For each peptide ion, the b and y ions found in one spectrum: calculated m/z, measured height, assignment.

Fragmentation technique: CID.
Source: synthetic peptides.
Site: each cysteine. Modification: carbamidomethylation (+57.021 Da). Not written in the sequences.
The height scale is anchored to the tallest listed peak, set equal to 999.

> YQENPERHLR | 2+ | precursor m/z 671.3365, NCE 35
288.2030 : 95 <y2>
292.1292 : 160 <b2>
355.7065 : 19 <y5++>
404.2328 : 168 <y6++>
421.1718 : 87 <b3>
425.2619 : 513 <y3>
459.2092 : 11 <b7++>
461.2543 : 999 <y7++>
525.7756 : 56 <y8++>
527.7387 : 144 <b8++>
535.2147 : 181 <b4>
581.3630 : 555 <y4>
584.2807 : 192 <b9++>
589.8049 : 155 <y9++>
632.2675 : 318 <b5>
710.4056 : 49 <y5>
761.3101 : 156 <b6>
807.4584 : 130 <y6>
917.4112 : 251 <b7>
921.5013 : 66 <y7>
1050.5439 : 21 <y8>
1054.4701 : 138 <b8>
1167.5542 : 578 <b9>

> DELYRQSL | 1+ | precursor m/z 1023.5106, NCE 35
347.1925 : 3 <y3>
358.1609 : 26 <b3>
503.2936 : 18 <y4>
521.2242 : 14 <b4>
666.3569 : 42 <y5>
677.3253 : 125 <b5>
779.4410 : 346 <y6>
805.3839 : 32 <b6>
892.4159 : 42 <b7>
908.4836 : 999 <y7>

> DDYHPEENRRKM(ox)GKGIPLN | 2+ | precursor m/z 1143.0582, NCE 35
343.1976 : 4 <y3>
394.1245 : 2 <b3>
456.2816 : 1 <y4>
531.1834 : 27 <b4>
628.2361 : 6 <b5>
641.3981 : 5 <y6>
643.3797 : 2 <y11++>
698.4196 : 27 <y7>
720.8344 : 3 <b11++>
757.2787 : 62 <b6>
794.3521 : 16 <b12++>
829.4438 : 19 <y14++>
877.9702 : 24 <y15++>
886.3214 : 106 <b7>
886.9103 : 106 <b14++>
915.4210 : 27 <b15++>
946.4996 : 21 <y16++>
971.9631 : 97 <b16++>
973.5499 : 30 <y9>
1000.3643 : 23 <b8>
1020.4894 : 94 <b17++>
1028.0312 : 999 <y17++>
1077.0315 : 741 <b18++>
1085.5447 : 807 <y18++>
1129.6510 : 8 <y10>
1156.4653 : 25 <b9>
1285.7521 : 16 <y11>
1312.5665 : 23 <b10>
1399.7950 : 39 <y12>
1440.6615 : 19 <b11>
1528.8376 : 33 <y13>
1587.6969 : 2 <b12>
1657.8802 : 3 <y14>
1754.9330 : 3 <y15>
1829.8347 : 2 <b15>

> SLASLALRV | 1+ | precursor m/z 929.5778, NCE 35
272.1605 : 33 <b3>
274.1874 : 10 <y2>
359.1925 : 40 <b4>
387.2714 : 52 <y3>
458.3085 : 44 <y4>
472.2766 : 69 <b5>
543.3137 : 151 <b6>
571.3926 : 65 <y5>
656.3978 : 64 <b7>
658.4246 : 50 <y6>
729.4617 : 44 <y7>
812.4988 : 999 <b8>
842.5458 : 18 <y8>

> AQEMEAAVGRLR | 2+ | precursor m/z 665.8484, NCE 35
200.1030 : 117 <b2>
288.2030 : 113 <y2>
329.1456 : 251 <b3>
336.2192 : 35 <y6++>
371.7378 : 587 <y7++>
436.2591 : 70 <y8++>
444.3041 : 109 <y3>
460.1860 : 91 <b4>
501.3256 : 999 <y4>
501.7793 : 999 <y9++>
522.2505 : 38 <b10++>
566.3006 : 401 <y10++>
589.2286 : 107 <b5>
600.3940 : 260 <y5>
630.3299 : 388 <y11++>
660.2657 : 18 <b6>
671.4311 : 89 <y6>
731.3029 : 69 <b7>
742.4683 : 453 <y7>
830.3713 : 88 <b8>
871.5108 : 131 <y8>
887.3928 : 41 <b9>
1002.5513 : 107 <y9>
1043.4939 : 208 <b10>
1131.5939 : 64 <y10>
1156.5779 : 346 <b11>

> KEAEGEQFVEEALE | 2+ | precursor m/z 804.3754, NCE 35
258.1448 : 11 <b2>
261.1445 : 71 <y2>
329.1819 : 22 <b3>
332.1816 : 30 <y3>
458.2245 : 64 <b4>
460.2114 : 3 <b8++>
461.2242 : 42 <y4>
509.7456 : 5 <b9++>
515.2460 : 21 <b5>
574.2669 : 31 <b10++>
590.2668 : 109 <y5>
638.7882 : 120 <b11++>
644.2886 : 145 <b6>
674.3068 : 999 <b12++>
689.3352 : 92 <y6>
730.8488 : 975 <b13++>
772.3472 : 151 <b7>
836.4036 : 49 <y7>
919.4156 : 124 <b8>
964.4622 : 52 <y8>
1018.4840 : 400 <b9>
1093.5048 : 7 <y9>
1147.5266 : 163 <b10>
1150.5262 : 33 <y10>
1276.5692 : 128 <b11>
1279.5688 : 26 <y11>
1347.6063 : 308 <b12>
1350.6060 : 25 <y12>
1460.6903 : 25 <b13>
1479.6486 : 1 <y13>

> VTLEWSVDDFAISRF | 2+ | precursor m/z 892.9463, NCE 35
314.2074 : 28 <b3>
322.1874 : 65 <y2>
409.2194 : 636 <y3>
428.2216 : 18 <y7++>
443.2500 : 110 <b4>
522.3035 : 516 <y4>
535.2693 : 6 <y9++>
593.3406 : 344 <y5>
629.3293 : 222 <b5>
671.8250 : 35 <y11++>
716.3614 : 88 <b6>
736.3463 : 60 <y12++>
740.4090 : 212 <y6>
792.8883 : 213 <y13++>
810.4069 : 999 <b14++>
815.4298 : 138 <b7>
843.4121 : 44 <y14++>
855.4359 : 171 <y7>
930.4567 : 117 <b8>
970.4629 : 631 <y8>
1045.4836 : 105 <b9>
1069.5312 : 282 <y9>
1156.5634 : 739 <y10>
1192.5521 : 112 <b10>
1263.5892 : 213 <b11>
1342.6426 : 392 <y11>
1376.6732 : 367 <b12>
1463.7053 : 78 <b13>
1471.6852 : 82 <y12>
1584.7693 : 41 <y13>
1619.8064 : 5 <b14>

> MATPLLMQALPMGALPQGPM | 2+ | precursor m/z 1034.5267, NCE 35
304.1326 : 3 <y3>
401.1853 : 4 <b4>
432.1911 : 2 <y4>
514.2694 : 8 <b5>
529.2439 : 170 <y5>
627.3535 : 22 <b6>
642.3279 : 61 <y6>
713.3651 : 6 <y7>
758.3939 : 31 <b7>
770.3865 : 26 <y8>
886.4525 : 30 <b8>
901.4270 : 9 <y9>
957.4896 : 77 <b9>
998.4798 : 999 <y10>
1070.5737 : 603 <b10>
1111.5638 : 111 <y11>
1167.6265 : 6 <b11>
1182.6010 : 35 <y12>
1298.6670 : 27 <b12>
1310.6595 : 65 <y13>
1355.6884 : 8 <b13>
1426.7255 : 60 <b14>
1441.7001 : 39 <y14>
1539.8096 : 197 <b15>
1554.7841 : 15 <y15>
1636.8623 : 2 <b16>
1667.8682 : 1 <y16>
1764.9209 : 19 <y17>
1821.9424 : 14 <b18>
1937.0057 : 1 <y19>

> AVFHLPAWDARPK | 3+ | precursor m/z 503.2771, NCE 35
147.1128 : 2 <y1>
171.1128 : 40 <b2>
228.1237 : 10 <b4++>
236.1555 : 111 <y4++>
244.1656 : 24 <y2>
293.6690 : 47 <y5++>
318.1812 : 13 <b3>
333.1921 : 5 <b6++>
368.7107 : 15 <b7++>
386.7086 : 145 <y6++>
400.2667 : 38 <y3>
422.2272 : 17 <y7++>
455.2401 : 48 <b4>
461.7503 : 103 <b8++>
471.3038 : 285 <y4>
519.2638 : 22 <b9++>
527.2957 : 183 <y9++>
554.7823 : 4 <b10++>
568.3242 : 154 <b5>
586.3307 : 370 <y5>
595.8251 : 290 <y10++>
632.8329 : 65 <b11++>
665.3770 : 10 <b6>
669.3593 : 999 <y11++>
681.3593 : 18 <b12++>
718.8935 : 23 <y12++>
736.4141 : 235 <b7>
772.4100 : 71 <y6>
843.4471 : 14 <y7>
922.4934 : 18 <b8>
940.4999 : 105 <y8>
1037.5204 : 52 <b9>
1053.5840 : 14 <y9>
1108.5575 : 1 <b10>